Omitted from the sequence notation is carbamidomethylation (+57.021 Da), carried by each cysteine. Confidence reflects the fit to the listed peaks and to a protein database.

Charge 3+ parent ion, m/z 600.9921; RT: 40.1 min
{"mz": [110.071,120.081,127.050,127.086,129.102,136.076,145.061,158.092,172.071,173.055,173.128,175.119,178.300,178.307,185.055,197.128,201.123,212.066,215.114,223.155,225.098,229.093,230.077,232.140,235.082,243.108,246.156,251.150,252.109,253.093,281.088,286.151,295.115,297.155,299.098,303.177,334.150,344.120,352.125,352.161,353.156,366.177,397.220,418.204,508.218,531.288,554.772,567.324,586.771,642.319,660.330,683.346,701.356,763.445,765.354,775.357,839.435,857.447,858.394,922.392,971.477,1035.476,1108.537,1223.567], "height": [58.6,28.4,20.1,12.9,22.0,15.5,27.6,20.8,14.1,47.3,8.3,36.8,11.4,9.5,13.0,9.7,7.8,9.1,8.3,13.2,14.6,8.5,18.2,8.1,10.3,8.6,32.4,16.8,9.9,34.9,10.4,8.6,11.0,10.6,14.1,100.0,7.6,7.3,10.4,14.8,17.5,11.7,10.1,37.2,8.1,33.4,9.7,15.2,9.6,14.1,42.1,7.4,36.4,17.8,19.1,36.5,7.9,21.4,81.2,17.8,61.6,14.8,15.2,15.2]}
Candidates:
  VPK(carb)QALTVGVGTVM(ox)DAR, 40%
  another sequence or form, 60%
Fragment annotation: y1 175.119, y2 246.156, y4 508.218, y7 765.354, b2 197.128, b5 567.324, y1-17 158.092, y7-64 701.356, y9-64 857.447, b7-18 763.445

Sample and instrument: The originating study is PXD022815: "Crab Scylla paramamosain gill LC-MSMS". The sample comes from Scylla paramamosain. Digestion was done with trypsin. Instrument: Orbitrap Fusion Lumos (fragmentation by HCD).